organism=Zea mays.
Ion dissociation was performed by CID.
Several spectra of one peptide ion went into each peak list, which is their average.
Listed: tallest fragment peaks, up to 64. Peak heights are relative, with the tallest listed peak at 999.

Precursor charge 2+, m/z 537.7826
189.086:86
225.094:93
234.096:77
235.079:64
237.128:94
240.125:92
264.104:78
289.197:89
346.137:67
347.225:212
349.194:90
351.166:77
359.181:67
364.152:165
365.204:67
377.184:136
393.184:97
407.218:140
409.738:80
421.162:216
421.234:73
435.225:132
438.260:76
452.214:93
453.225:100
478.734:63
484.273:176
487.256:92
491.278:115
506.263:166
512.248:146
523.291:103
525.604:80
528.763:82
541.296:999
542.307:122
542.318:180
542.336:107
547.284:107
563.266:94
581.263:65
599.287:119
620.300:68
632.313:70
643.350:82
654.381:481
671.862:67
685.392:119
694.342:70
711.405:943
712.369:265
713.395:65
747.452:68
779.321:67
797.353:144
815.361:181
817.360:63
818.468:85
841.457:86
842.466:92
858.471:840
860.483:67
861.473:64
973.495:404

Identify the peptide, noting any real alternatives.
TN[Deamidated]FGIGHSIK, probability 99%

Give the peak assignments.
ion	m/z
a2	189.086
internal HS	225.094
b3-H2O	346.137
y3	347.225
b3	364.152
b4	421.162
y8-NH3 2+	421.234
y9-NH3 2+	478.734
y4	484.273
y9 2+	487.256
y5-H2O	523.291
prec-H2O 2+	528.763
y5	541.296
y5 iso1	542.307
y6	654.381
y7	711.405
b8-H2O	797.353
b8	815.361
y8-NH3	841.457
y8-NH3 iso1	842.466
y8	858.471
y9	973.495

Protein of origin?
Photosystem I P700 chlorophyll a apoprotein A2 (psaB, P04967), residues 294 to 303.